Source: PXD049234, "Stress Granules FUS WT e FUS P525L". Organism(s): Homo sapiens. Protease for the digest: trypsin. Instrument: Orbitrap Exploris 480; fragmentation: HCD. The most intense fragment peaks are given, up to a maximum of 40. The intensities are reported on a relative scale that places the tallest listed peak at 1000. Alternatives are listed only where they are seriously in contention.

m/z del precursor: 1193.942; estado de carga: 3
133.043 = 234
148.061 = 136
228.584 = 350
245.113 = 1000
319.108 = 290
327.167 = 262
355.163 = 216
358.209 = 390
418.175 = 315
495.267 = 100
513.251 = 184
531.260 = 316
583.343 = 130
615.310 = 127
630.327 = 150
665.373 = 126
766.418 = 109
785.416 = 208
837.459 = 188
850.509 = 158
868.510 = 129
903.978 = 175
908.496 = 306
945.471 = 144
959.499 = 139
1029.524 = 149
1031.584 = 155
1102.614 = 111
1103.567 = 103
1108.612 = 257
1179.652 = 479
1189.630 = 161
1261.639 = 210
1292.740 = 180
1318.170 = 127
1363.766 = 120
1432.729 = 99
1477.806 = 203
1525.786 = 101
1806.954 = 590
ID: SAC(cam)VLVSDILGSATGDVQPTMNAIASLAATGLHPGGK
How sure: 99%
PTMs: carbamidomethylation on C3
Elemental formula: C152H255N43O52S2
Theoretical neutral mass: 3578.8073 Da
Bonds covered: 19 of 36
Protein's organism: Homo sapiens
Neutral mass: 3578.804 Da
Fragment matches:
imm(C(cam))	133.04
b3+	319.11
QPT internal	327.17
y4+	358.21
b4+	418.18
y5+	495.27
b5-H2O+	513.25
b5+	531.26
b6+	630.33
y7+	665.37
y8+	766.42
y9+	837.46
y19++	903.98
y10+	908.50
b9+	945.47
y20-NH3++	959.50
y23++	1103.57
y12+	1108.61
y13+	1179.65
y27++	1261.64
y14+	1292.74
y28++	1318.17
y15+	1363.77
y16+	1477.81
y19+	1806.95